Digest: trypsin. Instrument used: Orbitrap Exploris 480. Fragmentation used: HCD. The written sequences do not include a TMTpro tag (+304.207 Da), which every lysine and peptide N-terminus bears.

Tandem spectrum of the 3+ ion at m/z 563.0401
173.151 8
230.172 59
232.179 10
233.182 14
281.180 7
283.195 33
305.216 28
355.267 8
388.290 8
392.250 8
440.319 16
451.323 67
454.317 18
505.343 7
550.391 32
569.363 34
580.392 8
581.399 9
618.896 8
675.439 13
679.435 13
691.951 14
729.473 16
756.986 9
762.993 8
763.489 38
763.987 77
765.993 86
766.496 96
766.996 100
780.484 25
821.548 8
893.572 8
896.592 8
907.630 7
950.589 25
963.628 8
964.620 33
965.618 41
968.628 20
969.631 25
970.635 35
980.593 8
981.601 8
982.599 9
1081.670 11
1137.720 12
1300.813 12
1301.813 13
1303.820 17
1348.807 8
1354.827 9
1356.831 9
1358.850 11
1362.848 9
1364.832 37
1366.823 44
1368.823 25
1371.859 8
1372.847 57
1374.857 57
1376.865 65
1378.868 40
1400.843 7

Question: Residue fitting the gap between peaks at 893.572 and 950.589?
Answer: Gap of 57.017 observed, consistent with residue mass 57.021 for glycine (G).

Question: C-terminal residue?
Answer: That is lysine (K).

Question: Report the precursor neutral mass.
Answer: In daltons, 1686.098, from (m/z − 1.00728) × 3.

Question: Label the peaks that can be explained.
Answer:
- y1, 451.323
- y2, 550.391
- y3, 679.435
- y4, 780.484
- y5, 893.572
- y6, 950.589
- b3, 907.630
- b3 2+, 454.317
- b5, 1137.720
- b5 2+, 569.363
- b6 2+, 618.896
- whole tag, 305.216

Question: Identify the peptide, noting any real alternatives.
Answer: KGLTEVK, 99%

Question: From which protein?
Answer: Acetyl-CoA acetyltransferase, cytosolic (Acat2, Q8CAY6), residues 211 to 217; number of other genes with the same peptide: 1.

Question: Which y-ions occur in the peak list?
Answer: y1, y2, y3, y4, y5 and y6.

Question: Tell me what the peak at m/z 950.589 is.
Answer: m/z 950.589 is labelled y6, which refers to the last 6 residues (GLTEVK), charge 1+.